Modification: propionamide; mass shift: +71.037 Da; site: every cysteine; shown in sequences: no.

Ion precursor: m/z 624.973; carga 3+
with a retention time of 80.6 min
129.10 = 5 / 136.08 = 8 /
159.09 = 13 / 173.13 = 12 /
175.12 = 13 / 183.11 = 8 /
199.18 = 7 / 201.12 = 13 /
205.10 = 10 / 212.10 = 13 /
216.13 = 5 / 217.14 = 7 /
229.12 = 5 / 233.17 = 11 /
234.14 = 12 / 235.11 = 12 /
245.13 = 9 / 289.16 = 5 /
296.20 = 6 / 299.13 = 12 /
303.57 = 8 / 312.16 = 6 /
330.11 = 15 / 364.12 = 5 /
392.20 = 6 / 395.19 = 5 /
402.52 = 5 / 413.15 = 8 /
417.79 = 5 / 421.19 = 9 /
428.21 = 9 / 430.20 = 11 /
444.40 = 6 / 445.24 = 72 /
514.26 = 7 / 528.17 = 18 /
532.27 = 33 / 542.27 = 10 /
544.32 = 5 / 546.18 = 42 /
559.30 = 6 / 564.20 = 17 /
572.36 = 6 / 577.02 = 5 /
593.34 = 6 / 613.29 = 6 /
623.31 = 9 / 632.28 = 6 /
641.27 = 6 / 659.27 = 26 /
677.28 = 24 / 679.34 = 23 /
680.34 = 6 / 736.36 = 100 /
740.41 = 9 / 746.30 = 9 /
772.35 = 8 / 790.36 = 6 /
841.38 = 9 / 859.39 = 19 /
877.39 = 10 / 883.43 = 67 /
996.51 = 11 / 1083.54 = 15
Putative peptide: EAM(ox)TDIISLFGFSPNSK 99%
Share of listed intensity explained: 71%
Bond coverage: 10 of 16
Organism: Bos taurus
Ions assigned:
y_1-H2O	129.10
internal IS-CO	173.13
internal IS-H2O	183.11
internal IS	201.12
internal FG	205.10
internal PN	212.10
y_2-H2O	216.13
internal DI	229.12
y_2	234.14
internal FS	235.11
internal SPN	299.13
b_3-H2O	330.11
internal M(ox)TD	364.12
y_4-NH3	428.21
y_4	445.24
y_5-H2O	514.26
y_5	532.27
y_10^2+	542.27
b_5-H2O	546.18
b_5	564.20
b_6-H2O	659.27
b_6	677.28
y_6	679.34
y_7	736.36
b_7-H2O	772.35
b_7	790.36
b_8-H2O	859.39
b_8	877.39
y_8	883.43
y_9	996.51
y_10	1083.54

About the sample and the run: Origin (species): Bos taurus. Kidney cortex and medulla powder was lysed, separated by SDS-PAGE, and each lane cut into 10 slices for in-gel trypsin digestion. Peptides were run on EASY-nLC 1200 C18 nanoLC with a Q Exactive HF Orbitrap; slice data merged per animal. Protease used: trypsin. Data were collected on Q Exactive HF.